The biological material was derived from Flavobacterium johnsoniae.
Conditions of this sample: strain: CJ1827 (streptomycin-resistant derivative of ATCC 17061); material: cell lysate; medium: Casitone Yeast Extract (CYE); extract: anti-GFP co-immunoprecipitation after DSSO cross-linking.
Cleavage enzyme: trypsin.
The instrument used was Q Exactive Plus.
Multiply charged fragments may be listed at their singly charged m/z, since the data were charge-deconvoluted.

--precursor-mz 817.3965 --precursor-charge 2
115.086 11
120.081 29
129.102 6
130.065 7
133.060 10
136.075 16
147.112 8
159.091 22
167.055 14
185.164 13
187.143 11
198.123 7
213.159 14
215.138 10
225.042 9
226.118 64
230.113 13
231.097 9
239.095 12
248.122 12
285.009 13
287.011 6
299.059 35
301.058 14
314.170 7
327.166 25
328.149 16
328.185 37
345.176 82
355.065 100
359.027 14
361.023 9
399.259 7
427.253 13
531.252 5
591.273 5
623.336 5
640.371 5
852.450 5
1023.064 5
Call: VLDVVNYQGDWPQT (prob. 99%)
Modified residues: none
Elemental formula: C74H108N18O24
Precursor mass error: +0.0 ppm
Share of listed intensity explained: 53%
Bonds covered: 7 of 13
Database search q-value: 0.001
Residues the ladder does not order: V1-L2, V5-N6, Y7-D10, Q13-T14
Assigned peaks:
136.075: immonium Y
159.091: immonium W
185.164: a2
198.123: internal PQ-CO
213.159: b2
226.118: internal PQ
230.113: y2-H2O
231.097: y2-NH3
248.122: y2
314.170: internal DVV
327.166: y3-H2O
328.149: y3-NH3
328.185: b3
345.176: y3
399.259: a4
427.253: b4
531.252: y4
623.336: b6-NH3
640.371: b6